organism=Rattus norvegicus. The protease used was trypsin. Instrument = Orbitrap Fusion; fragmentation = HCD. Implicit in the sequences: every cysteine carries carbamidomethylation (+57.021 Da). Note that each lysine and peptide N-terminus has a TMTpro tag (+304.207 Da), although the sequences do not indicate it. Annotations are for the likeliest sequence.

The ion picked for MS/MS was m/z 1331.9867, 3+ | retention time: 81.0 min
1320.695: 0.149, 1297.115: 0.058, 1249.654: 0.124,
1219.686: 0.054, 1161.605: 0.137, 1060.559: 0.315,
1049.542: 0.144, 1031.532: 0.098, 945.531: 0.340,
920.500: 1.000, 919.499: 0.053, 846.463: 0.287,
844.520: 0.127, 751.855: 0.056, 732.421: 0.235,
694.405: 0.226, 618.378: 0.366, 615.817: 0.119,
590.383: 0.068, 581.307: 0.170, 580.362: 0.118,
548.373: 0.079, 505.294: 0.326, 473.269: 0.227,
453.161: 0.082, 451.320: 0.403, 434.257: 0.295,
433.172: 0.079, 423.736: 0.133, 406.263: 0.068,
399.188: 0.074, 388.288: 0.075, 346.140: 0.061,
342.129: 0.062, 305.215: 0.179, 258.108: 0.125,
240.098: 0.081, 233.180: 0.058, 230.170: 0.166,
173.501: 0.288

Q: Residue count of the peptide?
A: Residue count: 30.

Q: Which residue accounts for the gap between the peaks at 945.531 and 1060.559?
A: Delta = 115.028; match: aspartate (D) (residue mass 115.027).

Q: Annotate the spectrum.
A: QE-H2O internal = 240.10, QE internal = 258.11, whole tag = 305.22, a1 = 406.26, b1 = 434.26, y1 = 451.32, b2 = 505.29, y2 = 580.36, a3 = 590.38, b3 = 618.38, y3 = 694.41, b4 = 732.42, b5 = 846.46, y5 = 920.50, b6 = 945.53, y6-H2O = 1031.53, y6 = 1049.54, b7 = 1060.56, b8 = 1161.61, y8 = 1249.65, y9 = 1320.70

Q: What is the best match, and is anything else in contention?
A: EAINNVDTSSSDFTILQEM[Oxidation]EEASLEPENEK
Match probability: 0.90